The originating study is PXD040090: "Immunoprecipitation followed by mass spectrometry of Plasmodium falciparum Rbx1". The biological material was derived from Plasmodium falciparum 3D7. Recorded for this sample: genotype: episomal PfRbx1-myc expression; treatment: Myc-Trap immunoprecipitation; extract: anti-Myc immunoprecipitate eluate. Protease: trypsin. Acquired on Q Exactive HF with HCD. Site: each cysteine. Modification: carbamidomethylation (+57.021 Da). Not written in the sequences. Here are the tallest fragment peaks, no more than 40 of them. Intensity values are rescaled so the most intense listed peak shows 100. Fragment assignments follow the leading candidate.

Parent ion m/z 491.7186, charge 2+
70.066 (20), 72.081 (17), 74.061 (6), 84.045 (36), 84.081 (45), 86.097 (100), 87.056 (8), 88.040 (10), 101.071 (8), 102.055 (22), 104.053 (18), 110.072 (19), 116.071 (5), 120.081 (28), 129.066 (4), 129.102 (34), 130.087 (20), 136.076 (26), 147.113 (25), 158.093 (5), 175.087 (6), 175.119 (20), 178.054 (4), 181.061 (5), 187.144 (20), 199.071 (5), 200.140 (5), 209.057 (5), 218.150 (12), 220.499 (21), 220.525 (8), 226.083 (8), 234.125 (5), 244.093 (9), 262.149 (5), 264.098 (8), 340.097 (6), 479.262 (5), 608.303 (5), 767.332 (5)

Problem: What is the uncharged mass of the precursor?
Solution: Taking the proton mass 1.00728 off the m/z and then multiplying by 2 gives 981.423 Da.

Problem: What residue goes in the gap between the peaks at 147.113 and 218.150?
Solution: The gap is 71.037, which matches alanine (A), residue mass 71.037.

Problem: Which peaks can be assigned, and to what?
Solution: 147.113 -> y1; 218.150 -> y2; 479.262 -> y4; 608.303 -> y5; 244.093 -> b2; 129.102 -> y1-H2O; 130.087 -> y1-NH3; 200.140 -> y2-H2O; 226.083 -> b2-H2O; 102.055 -> a1; 84.045 -> imm(E-H2O); 84.081 -> imm(K-NH3); 87.056 -> imm(N); 104.053 -> imm(M); 120.081 -> imm(F)

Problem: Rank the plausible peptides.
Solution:
1. ENMENFAK | secure, 99%

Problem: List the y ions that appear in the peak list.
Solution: y1, y2, y4 and y5.

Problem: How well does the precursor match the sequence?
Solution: The expected m/z is 491.7186, making the error +0.1 ppm.

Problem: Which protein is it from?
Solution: ATP-dependent protease ATPase subunit ClpY (PF3D7_0907400, Q8I377), residues 342 to 349.